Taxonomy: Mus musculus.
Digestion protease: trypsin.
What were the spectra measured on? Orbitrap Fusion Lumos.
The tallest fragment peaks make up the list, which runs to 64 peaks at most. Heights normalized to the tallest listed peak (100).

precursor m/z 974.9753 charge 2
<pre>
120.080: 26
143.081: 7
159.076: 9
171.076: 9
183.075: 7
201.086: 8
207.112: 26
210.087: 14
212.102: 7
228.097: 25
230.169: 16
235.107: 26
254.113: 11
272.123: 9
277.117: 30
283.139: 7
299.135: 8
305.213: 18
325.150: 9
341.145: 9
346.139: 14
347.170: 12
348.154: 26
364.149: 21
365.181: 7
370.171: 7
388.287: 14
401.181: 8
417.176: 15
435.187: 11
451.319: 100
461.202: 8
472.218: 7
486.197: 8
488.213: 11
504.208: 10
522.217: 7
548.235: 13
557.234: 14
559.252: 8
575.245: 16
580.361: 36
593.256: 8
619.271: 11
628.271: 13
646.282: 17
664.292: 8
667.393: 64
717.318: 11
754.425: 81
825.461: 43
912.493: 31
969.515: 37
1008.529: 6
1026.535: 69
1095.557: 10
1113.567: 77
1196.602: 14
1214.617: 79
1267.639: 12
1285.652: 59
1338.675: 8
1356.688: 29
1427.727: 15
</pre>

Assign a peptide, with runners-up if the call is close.
GTSFEAAATSGGSASSEK[+304.2071]
Conf.: 99%

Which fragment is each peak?
451.319: y1
580.361: y2
667.393: y3
754.425: y4
825.461: y5
912.493: y6
969.515: y7
1026.535: y8
1113.567: y9
1214.617: y10
1285.652: y11
1356.688: y12
1427.727: y13
159.076: b2
522.217: b5
593.256: b6
664.292: b7
1008.529: y8-H2O
1095.557: y9-H2O
1196.602: y10-H2O
1267.639: y11-H2O
1338.675: y12-H2O
228.097: b3-H2O
504.208: b5-H2O
575.245: b6-H2O
646.282: b7-H2O
717.318: b8-H2O
143.081: int. AA
183.075: int. EA-H2O
201.086: int. EA
207.112: int. SF-CO
235.107: int. SF
254.113: int. EAA-H2O
272.123: int. EAA
277.117: int. FE
346.139: int. SFE-H2O
348.154: int. FEA
364.149: int. SFE
435.187: int. SFEA
120.080: immonium F
305.213: tag ion

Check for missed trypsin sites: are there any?
No.